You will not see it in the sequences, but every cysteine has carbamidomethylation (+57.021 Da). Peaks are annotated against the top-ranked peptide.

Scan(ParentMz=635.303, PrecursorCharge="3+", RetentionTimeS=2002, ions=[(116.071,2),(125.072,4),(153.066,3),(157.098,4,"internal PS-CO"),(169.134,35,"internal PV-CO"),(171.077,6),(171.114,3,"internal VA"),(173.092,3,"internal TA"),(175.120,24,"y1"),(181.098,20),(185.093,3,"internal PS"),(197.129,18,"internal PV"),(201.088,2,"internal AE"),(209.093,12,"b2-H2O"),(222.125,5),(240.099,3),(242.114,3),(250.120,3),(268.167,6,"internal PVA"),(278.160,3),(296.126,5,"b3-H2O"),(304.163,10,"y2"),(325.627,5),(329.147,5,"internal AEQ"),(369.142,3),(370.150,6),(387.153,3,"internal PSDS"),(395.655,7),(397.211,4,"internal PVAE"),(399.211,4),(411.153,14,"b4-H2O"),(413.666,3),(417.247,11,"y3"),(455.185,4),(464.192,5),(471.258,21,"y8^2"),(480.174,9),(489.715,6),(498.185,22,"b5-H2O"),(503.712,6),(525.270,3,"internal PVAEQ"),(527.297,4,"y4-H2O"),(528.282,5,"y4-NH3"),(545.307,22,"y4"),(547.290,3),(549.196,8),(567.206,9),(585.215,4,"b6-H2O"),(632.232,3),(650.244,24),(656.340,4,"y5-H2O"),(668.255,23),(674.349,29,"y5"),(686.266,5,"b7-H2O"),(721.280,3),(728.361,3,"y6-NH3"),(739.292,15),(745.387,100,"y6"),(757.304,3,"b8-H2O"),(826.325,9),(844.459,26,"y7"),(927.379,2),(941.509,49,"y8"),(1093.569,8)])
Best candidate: (+42.01)-SPSDSSTASTPVAEQIER
Match confidence: high
Also possible: nothing close
Modifications: acetylation on the N-terminus | Formula: C77H126N22O34 | Matched intensity: 68% | Bonds covered: 8 of 17 | Source protein: Drebrin (DBN1, Q16643) | Location: 337-354 | Protein's organism: Homo sapiens | Observed mass: 1902.887 Da

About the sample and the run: Organism(s): Homo sapiens. The enzyme used for digestion was trypsin. Method used for fragmentation: HCD.